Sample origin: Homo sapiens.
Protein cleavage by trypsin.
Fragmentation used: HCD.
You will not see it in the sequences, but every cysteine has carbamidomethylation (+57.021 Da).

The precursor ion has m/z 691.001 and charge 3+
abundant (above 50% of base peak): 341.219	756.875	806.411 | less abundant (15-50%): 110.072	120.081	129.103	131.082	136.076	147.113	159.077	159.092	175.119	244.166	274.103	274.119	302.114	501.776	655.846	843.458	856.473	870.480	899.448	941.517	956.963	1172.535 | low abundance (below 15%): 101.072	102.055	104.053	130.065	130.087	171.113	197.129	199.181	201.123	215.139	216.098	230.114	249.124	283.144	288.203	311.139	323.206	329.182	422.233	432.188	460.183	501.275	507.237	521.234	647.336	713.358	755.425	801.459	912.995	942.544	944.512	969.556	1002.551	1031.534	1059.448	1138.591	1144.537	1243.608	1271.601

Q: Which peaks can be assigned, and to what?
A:
Imm-E: 102.055
y1-H2O: 129.103
y1-NH3: 130.087
a2: 131.082
y1: 147.113
b2: 159.077
Imm-W: 159.092
y3²⁺: 171.113
y2: 244.166
b3: 274.103
internal WS: 274.119
internal DW: 302.114
y3-H2O: 323.206
y3: 341.219
a4: 432.188
b4: 460.183
y11-NH3²⁺: 647.336
y11²⁺: 655.846
y12²⁺: 713.358
y13²⁺: 756.875
y14²⁺: 806.411
y15²⁺: 899.448
y16²⁺: 956.963

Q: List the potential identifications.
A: {"SADWVSDWSSRPENIPPK": "very strong"}

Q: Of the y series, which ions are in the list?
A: y1, y2, y3, y11, y12, y13, y14, y15 and y16.

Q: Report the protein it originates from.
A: BCL2/adenovirus E1B 19 kDa protein-interacting protein 3-like (BNIP3L, O60238), residues 137 to 154.

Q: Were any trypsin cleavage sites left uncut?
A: Zero missed sites.

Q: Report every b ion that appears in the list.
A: b2, b3 and b4.